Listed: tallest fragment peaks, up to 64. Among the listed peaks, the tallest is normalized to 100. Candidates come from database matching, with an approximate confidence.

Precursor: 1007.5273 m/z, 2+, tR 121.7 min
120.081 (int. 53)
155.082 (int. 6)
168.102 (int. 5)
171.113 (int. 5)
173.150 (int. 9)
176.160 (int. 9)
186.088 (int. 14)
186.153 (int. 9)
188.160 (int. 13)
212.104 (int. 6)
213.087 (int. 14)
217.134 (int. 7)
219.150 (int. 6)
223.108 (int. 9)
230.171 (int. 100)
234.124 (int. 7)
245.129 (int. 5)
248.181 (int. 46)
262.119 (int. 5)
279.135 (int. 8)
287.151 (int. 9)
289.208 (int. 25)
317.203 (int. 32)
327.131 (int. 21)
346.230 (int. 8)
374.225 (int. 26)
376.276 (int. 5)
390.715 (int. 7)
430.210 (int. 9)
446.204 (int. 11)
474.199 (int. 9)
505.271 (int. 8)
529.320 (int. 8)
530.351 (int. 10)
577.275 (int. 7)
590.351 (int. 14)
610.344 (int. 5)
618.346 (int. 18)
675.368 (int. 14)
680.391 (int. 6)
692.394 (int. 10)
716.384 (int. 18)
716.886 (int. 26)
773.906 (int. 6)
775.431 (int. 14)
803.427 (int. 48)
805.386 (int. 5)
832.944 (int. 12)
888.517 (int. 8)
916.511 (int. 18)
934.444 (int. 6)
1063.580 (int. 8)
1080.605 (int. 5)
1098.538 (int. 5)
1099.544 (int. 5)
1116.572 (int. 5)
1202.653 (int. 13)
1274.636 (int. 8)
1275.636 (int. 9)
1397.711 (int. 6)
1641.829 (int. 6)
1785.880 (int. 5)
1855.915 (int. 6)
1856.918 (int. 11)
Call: (tmt)-SGPFGQIFRPDNFVFG - 0.99
Modified residues: a TMT 6/10/11-plex tag on the N-terminus; Theoretical neutral mass: 2013.0311 Da; Precursor error: +4.4 ppm; Explained intensity: 60%; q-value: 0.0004; Neutral mass: 2013.040 Da; Specificity: one end was not made by the enzyme; Order not fixed by the main ion series: P3-F4, P10-D11, N12-V14, F15-G16
What each peak is: 230.171 (intact tag), 120.081 (Imm-F), 803.427 (b6), 317.203 (b1), 374.225 (b2), 716.886 (b11^2 isotope), 289.208 (a1), 327.131 (int(PDN)), 618.346 (b4), 716.384 (b11^2), 916.511 (b7), 675.368 (b5), 590.351 (a4), 775.431 (a6), 1202.653 (b9-17), 223.108 (y2), 430.210 (int(PFGQ)), 474.199 (int(PDNF)), 888.517 (a7), 346.230 (a2), 1063.580 (b8), 934.444 (y8-17), 1099.544 (y9 isotope), 1098.538 (y9), 610.344 (b9^2)

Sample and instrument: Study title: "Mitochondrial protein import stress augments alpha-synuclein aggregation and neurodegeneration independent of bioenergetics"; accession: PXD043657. Biological source: Mus musculus. Mouse model of Parkinson disease expressing A53T alpha-synuclein was compared with the same model carrying a mild mitochondrial protein import clogger (Ant1 mutant). Detergent-insoluble fractions of spinal cord were analysed by TMT proteomics to find co-aggregating mitochondrial proteins. Sample details: material: spinal cord, Triton X-100 insoluble fraction; extract: 0.5% Triton X-100 insoluble fraction. Proteolysis was carried out with trypsin. Tandem mass spectra were obtained on Orbitrap Fusion Lumos.